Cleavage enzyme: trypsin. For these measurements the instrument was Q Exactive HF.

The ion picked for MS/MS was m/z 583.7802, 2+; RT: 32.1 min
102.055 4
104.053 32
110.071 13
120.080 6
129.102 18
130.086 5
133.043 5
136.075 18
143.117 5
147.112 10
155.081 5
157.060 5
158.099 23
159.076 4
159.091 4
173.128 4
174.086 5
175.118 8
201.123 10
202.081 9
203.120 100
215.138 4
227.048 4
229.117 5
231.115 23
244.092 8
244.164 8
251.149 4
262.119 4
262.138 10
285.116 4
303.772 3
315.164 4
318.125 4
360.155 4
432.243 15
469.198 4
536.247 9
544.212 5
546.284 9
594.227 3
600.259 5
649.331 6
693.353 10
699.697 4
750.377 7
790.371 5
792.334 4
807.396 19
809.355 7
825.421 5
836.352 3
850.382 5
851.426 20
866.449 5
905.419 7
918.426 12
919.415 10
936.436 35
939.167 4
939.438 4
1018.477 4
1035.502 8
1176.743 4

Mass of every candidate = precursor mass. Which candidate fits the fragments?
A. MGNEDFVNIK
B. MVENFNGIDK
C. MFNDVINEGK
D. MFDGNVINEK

Best fit: B

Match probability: 99%
Fragment matches:
mz,ion
147.11,y(1)
262.14,y(2)
432.24,y(4)
546.28,y(5)
693.35,y(6)
807.40,y(7)
936.44,y(8)
1035.50,y(9)
231.12,b(2)
360.16,b(3)
792.33,b(7)
905.42,b(8)
129.10,y(1)-H2O
130.09,y(1)-NH3
790.37,y(7)-NH3
918.43,y(8)-H2O
919.42,y(8)-NH3
1018.48,y(9)-NH3
203.12,a(2)
201.12,internal VE-CO
229.12,internal VE
244.09,internal EN
262.12,internal NF
102.06,imm E
104.05,imm M
120.08,imm F